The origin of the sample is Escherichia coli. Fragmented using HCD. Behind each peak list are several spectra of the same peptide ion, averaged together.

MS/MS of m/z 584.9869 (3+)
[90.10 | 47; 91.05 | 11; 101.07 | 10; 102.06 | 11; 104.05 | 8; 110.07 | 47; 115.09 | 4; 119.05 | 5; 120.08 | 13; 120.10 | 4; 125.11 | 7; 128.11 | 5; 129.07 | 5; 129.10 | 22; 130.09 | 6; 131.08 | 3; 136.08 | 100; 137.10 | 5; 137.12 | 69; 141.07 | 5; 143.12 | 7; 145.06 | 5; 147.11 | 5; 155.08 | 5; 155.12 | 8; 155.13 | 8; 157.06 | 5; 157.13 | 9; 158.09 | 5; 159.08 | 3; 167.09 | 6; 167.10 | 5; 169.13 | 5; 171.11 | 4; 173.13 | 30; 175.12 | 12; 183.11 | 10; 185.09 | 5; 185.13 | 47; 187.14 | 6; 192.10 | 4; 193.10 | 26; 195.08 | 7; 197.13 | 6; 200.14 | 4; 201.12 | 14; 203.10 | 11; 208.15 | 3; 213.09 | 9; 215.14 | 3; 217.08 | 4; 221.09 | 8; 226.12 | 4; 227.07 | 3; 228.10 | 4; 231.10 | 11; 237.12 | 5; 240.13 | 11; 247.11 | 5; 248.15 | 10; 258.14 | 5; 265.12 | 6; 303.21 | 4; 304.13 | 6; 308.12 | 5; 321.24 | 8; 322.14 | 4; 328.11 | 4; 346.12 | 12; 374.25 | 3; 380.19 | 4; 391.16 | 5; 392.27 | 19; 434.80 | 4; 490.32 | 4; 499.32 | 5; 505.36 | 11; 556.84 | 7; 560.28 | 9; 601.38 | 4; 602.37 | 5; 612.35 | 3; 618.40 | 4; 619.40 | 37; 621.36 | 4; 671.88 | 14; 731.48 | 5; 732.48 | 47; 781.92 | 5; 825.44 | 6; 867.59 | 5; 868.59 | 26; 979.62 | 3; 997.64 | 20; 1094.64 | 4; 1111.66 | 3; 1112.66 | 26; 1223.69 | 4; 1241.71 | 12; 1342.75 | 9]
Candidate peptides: {"LSGYTEDEK[Label:13C(6)15N(2)]LNIAK[Label:13C(6)15N(2)]R": "60%"}
Fragment annotation: {"Imm-E": 102.06, "Imm-Y": 136.08, "y(1)-NH3": 158.09, "a(2)": 173.13, "y(1)": 175.12, "b(2)-H2O": 183.11, "b(2)": 201.12, "b(3)-H2O": 240.13, "b(3)": 258.14}